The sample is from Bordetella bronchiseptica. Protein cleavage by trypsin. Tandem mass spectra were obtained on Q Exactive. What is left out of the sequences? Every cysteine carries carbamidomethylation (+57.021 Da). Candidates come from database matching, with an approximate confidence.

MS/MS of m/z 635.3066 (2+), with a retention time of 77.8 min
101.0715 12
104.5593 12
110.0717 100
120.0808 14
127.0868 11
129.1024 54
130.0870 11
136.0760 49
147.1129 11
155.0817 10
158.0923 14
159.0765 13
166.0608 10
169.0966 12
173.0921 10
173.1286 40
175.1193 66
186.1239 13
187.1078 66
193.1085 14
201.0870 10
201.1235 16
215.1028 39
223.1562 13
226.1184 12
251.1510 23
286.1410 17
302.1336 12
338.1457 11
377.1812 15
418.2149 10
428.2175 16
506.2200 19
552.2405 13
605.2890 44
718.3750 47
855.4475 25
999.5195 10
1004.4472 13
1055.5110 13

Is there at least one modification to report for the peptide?
No, none.

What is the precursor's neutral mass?
(m/z − 1.00728) × 2 = 1268.599 Da.

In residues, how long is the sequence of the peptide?
It contains 11 residues.

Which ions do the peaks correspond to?
175.12 = y1 | 377.18 = y3 | 506.22 = y4 | 605.29 = y5 | 718.38 = y6 | 428.22 = y7^2+ | 1055.51 = y9 | 215.10 = b2 | 286.14 = b3 | 552.24 = b5 | 158.09 = y1-NH3 | 187.11 = a2 | 173.09 = int. AE-CO | 201.09 = int. AE | 223.16 = int. HL-CO | 251.15 = int. HL | 338.15 = int. AEH | 110.07 = imm(H)

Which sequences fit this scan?
#1 DVAEHLVESDR, almost certain

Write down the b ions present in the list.
b2, b3 and b5.

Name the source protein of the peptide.
Malate/L-lactate dehydrogenase (L490_4348, A0ABR4RLL8), residues 28 to 38.